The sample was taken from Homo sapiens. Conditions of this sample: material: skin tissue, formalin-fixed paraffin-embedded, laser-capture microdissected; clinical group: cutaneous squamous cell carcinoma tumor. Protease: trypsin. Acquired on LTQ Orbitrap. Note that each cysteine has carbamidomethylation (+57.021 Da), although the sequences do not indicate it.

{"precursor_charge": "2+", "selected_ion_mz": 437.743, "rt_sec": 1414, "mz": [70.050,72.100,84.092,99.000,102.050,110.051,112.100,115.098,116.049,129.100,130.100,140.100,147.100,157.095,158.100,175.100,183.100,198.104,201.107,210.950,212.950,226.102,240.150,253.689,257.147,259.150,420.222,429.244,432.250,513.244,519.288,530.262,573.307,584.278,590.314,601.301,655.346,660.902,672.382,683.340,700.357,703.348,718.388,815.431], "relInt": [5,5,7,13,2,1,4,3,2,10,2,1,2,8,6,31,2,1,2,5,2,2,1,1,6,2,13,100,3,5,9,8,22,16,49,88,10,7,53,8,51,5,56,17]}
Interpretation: RQASSAVR 99%
Modifications: none | Theoretical neutral mass: 873.4781 Da | Explained intensity: 49% | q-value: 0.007 | Protein match: Filaggrin (FLG, P20930) | Organism: Homo sapiens | Measured neutral mass: 873.471 Da
Annotation: y4 at 432.250; y5 at 519.288; y6 at 590.314; y7 at 718.388; b5 at 530.262; b6 at 601.301; b7 at 700.357; y6-NH3 at 573.307; b5-NH3 at 513.244; b6-NH3 at 584.278; b7-NH3 at 683.340